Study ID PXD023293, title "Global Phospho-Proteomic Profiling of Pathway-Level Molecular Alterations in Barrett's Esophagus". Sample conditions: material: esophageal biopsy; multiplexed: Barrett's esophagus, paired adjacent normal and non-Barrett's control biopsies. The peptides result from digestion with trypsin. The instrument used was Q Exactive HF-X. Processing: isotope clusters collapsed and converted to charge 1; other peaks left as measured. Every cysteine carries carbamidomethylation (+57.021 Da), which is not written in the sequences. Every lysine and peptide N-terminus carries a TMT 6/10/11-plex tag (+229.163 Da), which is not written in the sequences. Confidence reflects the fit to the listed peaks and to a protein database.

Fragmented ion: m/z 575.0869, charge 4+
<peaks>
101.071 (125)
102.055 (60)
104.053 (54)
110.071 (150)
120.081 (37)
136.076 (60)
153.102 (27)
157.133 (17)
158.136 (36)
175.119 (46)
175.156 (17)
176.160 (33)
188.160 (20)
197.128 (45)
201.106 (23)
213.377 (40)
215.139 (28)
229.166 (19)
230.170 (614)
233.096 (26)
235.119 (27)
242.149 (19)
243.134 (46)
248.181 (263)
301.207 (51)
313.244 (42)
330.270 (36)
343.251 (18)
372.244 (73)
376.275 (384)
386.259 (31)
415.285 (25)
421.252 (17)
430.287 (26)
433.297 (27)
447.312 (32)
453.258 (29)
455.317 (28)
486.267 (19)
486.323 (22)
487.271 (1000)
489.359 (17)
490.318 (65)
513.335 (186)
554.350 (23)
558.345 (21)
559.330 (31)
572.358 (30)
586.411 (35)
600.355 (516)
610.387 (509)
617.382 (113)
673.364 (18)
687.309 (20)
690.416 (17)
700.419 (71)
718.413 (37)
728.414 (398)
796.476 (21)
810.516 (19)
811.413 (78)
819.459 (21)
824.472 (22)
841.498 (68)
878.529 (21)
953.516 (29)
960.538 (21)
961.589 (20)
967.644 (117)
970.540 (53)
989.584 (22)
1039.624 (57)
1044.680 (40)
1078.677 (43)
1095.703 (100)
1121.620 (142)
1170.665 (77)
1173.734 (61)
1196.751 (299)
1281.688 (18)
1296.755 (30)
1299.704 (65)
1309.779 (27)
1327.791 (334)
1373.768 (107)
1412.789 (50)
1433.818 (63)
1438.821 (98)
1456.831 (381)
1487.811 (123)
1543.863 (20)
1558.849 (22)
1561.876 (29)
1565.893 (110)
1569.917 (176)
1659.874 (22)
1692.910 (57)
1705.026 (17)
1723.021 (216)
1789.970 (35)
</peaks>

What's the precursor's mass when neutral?
That works out to 2296.318 Da: (m/z − 1.00728) × 4.

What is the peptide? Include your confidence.
AADLQLEMTQKPHK
Match probability: 0.99
Competing matches: -

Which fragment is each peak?
376.275,y1
513.335,y2
610.387,y3
967.644,y4
1095.703,y5
1196.751,y6
1327.791,y7
1456.831,y8
1569.917,y9
301.207,b1
372.244,b2
487.271,b3
600.355,b4
728.414,b5
841.498,b6
970.540,b7
1078.677,y5-NH3
1309.779,y7-H2O
1438.821,y8-H2O
824.472,b6-NH3
953.516,b7-NH3
572.358,a4
700.419,a5
215.139,internal-LE-CO
233.096,internal-MT
235.119,internal-PH
242.149,internal-LQ
243.134,internal-LE
455.317,internal-KP
486.323,internal-QK
718.413,internal-MTQK
101.071,imm(Q)
102.055,imm(E)
104.053,imm(M)
110.071,imm(H)
230.170,tag ion

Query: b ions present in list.
b1, b2, b3, b4, b5, b6 and b7.